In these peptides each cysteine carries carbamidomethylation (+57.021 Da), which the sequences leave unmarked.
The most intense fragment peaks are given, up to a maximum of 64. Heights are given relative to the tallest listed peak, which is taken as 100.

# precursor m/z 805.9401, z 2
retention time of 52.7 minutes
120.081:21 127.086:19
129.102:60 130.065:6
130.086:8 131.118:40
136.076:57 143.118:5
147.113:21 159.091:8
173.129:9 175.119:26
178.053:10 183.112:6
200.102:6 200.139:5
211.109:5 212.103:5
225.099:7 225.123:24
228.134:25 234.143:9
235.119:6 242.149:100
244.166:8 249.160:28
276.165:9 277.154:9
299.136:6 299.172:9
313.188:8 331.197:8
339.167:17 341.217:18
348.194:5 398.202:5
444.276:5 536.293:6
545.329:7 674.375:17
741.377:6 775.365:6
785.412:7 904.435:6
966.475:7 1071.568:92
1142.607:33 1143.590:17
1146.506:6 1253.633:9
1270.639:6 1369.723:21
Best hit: LQVQAPSNVETLSPK
Assignment confidence: near certain, 99%
Calculated mass: 1609.8675 Da
Mass error: -1.2 ppm
Matched intensity: 58%
Bond coverage: 10 of 14
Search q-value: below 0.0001
Protein match: Uncharacterized protein (DPMN_102110, A0A9D4LJX8)
Measured neutral mass: 1609.866 Da
Matched peaks: y1 +K (147.113), y2 +P (244.166), y3 +S (331.197), y4 +L (444.276), y5 +T (545.329), y6 +E (674.375), y10 (1071.568), y10++ (536.293), y11 +A (1142.607), y12 +Q (1270.639), y13 +V (1369.723), b2 +LQ (242.149), b3 +V (341.217), y1-H2O (129.102), y1-NH3 (130.086), y3-H2O (313.188), y12-NH3 (1253.633), b2-NH3 (225.123), int(QA) (200.102), int(QV-CO) (200.139), int(QV) (228.134), int(PSN) (299.136), int(VQA) (299.172), int(PSNV) (398.202)

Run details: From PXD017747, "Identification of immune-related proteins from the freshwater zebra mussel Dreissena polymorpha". organism=Dreissena polymorpha. Enzyme: trypsin. The instrument used was Q Exactive HF.